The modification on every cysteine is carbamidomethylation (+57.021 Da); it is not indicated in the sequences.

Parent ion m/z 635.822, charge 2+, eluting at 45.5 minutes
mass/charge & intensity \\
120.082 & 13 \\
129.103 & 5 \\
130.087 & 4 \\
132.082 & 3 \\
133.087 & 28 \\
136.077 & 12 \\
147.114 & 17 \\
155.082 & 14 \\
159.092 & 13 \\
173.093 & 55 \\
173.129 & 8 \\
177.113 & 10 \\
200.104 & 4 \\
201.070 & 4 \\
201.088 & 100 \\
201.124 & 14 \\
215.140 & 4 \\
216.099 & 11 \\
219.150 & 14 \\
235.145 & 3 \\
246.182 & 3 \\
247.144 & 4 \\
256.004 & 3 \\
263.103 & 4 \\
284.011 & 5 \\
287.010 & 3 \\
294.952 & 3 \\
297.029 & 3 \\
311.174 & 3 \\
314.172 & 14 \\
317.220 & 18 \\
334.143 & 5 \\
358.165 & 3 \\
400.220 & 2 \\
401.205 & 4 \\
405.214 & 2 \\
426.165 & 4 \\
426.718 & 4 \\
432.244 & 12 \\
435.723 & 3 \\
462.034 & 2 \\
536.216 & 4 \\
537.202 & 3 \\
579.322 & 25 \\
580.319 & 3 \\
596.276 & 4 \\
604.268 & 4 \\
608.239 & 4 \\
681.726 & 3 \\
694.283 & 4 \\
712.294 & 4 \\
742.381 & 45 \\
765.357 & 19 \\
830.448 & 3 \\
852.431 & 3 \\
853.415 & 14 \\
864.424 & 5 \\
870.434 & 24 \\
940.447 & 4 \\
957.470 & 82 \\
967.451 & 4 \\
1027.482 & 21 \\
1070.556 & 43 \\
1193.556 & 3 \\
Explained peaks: b2 = 201.088 | y8 = 957.470 | a2 = 173.093 | y6 = 742.381 | y9 = 1070.556 | y7 = 870.434 | y3 = 317.220 | y1 = 147.114 | y7-17 = 853.415 | internal LS = 201.124 | b3 = 314.172 | immonium F = 120.082 | y4 = 432.244 | immonium Y = 136.077 | internal SQ = 216.099 | internal LS-28 = 173.129 | y1-18 = 129.103 | internal FDA = 334.143 | b4 = 401.205 | internal YFD = 426.165 | y8-17 = 940.447 | y7-18^2 = 426.718 | y1-17 = 130.087 | internal FD = 263.103 | y7-18 = 852.431 | y2 = 246.182 | y7^2 = 435.723
Putative peptide: AQ[Deamidated]LSQYFDAVK - very high, 99%
Formula: C58H87N13O19
Explained intensity: 69%
Bond coverage: 8 of 10

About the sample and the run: Sample species: Homo sapiens. The proteins underwent trypsin digestion. MS2 fragmentation method: HCD.